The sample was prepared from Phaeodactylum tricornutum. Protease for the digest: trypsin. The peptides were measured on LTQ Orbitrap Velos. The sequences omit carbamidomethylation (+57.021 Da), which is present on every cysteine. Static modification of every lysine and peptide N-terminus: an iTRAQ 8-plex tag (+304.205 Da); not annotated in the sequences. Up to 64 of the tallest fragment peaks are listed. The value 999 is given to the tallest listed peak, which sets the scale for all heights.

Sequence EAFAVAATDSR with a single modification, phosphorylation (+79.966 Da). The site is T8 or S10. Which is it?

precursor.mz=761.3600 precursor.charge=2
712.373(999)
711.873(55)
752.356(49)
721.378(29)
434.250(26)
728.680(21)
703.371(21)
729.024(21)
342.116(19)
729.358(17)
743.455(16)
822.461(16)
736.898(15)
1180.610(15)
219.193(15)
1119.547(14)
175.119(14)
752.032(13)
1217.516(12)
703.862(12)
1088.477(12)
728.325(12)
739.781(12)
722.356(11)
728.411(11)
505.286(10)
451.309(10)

A modification at S10 accounts for y2 at 342.116 and b9 at 1180.610, whereas one at T8 does not. Position of the modification: S10. Written out: EAFAVAATDS(+79.97)R.

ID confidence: 0.98
Peak assignments: 175.12 = y1 | 342.12 = y2 | 434.25 = b1 | 505.29 = b2 | 712.37 = precursor-H3PO4^2+ | 752.36 = precursor-H2O^2+ | 822.46 = b5 | 1088.48 = y10 | 1180.61 = b9